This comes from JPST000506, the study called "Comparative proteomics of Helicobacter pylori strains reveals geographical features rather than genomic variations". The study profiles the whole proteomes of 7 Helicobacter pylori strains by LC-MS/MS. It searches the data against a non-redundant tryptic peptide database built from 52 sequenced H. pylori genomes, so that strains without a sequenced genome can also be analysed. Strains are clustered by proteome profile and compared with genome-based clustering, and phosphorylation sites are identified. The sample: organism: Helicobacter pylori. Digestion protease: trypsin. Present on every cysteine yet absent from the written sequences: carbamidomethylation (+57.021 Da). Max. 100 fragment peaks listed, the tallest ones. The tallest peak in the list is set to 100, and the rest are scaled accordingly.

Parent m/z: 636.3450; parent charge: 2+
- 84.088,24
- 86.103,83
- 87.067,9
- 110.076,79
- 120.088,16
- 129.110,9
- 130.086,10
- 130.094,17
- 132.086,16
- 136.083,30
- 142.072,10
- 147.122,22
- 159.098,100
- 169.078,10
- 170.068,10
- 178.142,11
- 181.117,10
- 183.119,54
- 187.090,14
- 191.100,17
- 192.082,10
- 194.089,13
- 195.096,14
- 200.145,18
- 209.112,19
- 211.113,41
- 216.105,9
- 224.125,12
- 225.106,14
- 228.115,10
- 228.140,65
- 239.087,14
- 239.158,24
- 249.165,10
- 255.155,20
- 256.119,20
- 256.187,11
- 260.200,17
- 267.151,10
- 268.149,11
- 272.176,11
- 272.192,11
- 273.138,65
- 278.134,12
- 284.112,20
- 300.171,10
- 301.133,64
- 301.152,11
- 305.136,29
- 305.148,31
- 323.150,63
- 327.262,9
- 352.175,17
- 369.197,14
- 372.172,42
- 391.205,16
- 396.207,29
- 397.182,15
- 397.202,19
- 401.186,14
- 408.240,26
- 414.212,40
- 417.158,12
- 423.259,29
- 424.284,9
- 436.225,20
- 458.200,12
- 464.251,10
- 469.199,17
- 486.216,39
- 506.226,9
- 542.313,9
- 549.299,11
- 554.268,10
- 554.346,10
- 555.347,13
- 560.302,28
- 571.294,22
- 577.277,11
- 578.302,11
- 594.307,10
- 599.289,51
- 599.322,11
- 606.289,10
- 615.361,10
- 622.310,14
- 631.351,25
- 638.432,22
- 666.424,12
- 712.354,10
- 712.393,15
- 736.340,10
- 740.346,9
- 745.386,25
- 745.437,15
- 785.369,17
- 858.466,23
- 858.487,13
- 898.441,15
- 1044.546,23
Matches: {"LNWLNAHYLK": "likely, 65%", "LNWINAHYLK": "unlikely, 35%"}
These differ only by I and L, which have the same mass.
Explained peaks (best match): {"260.200": "y2", "423.259": "y3", "560.302": "y4", "631.351": "y5", "745.386": "y6", "858.487": "y7", "1044.546": "y8", "228.140": "b2", "414.212": "b3", "712.393": "b6", "130.086": "y1-17", "542.313": "y4-18", "571.294": "y9-17^2+", "211.113": "b2-17", "396.207": "b3-18", "397.182": "b3-17", "554.268": "b9-18^2+", "200.145": "a2", "323.150": "NAH internal", "436.225": "LNAH internal", "486.216": "NAHY internal"}